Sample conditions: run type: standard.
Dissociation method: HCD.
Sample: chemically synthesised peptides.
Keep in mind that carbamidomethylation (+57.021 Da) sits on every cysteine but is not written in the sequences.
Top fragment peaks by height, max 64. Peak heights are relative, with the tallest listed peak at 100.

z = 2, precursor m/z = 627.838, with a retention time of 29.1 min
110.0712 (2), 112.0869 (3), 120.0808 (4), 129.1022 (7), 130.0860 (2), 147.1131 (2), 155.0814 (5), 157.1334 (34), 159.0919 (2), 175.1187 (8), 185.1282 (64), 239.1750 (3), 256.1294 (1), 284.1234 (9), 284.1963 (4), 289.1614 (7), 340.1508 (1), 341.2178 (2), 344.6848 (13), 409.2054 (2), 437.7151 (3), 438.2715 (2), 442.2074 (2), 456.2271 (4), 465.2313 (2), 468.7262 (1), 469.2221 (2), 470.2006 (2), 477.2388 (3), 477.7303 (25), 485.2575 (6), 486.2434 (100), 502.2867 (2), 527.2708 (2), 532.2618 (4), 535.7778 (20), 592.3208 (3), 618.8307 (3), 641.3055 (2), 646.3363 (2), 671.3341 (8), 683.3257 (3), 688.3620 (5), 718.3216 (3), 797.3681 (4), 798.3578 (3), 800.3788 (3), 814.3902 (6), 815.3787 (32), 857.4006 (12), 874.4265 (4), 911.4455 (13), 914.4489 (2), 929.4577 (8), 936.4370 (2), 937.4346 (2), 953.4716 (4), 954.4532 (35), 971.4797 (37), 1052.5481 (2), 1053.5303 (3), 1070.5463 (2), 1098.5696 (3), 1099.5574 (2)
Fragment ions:
112.09 R-NH3 immonium
155.08 internal-PG
157.13 a2
159.09 W immonium
175.12 y1
185.13 b2
284.12 internal-PGE
284.20 b3
289.16 y3
344.68 y6(2+)
409.21 y7(2+)
437.72 y8(2+)
438.27 b5
470.20 internal-PGEW
477.24 y9-H2O(2+)
477.73 y9-NH3(2+)
485.26 y5-NH3
486.24 y9(2+)
502.29 y5
535.78 y10(2+)
592.32 y11(2+)
618.83 p-H2O(2+)
671.33 y6-NH3
683.33 internal-PGEWGR
688.36 y6
800.38 y7-NH3
857.40 y8-NH3
874.43 y8
953.47 y9-H2O
954.45 y9-NH3
971.48 y9
1053.53 y10-NH3
1070.55 y10
Candidate: ALVPGEWGRGGR, probability 0.99
PTMs: none
Molecular formula: C55H87N19O15
Monoisotopic mass: 1253.6629 Da
Backbone bonds with an ion: 9 of 11
Precursor neutral mass: 1253.661 Da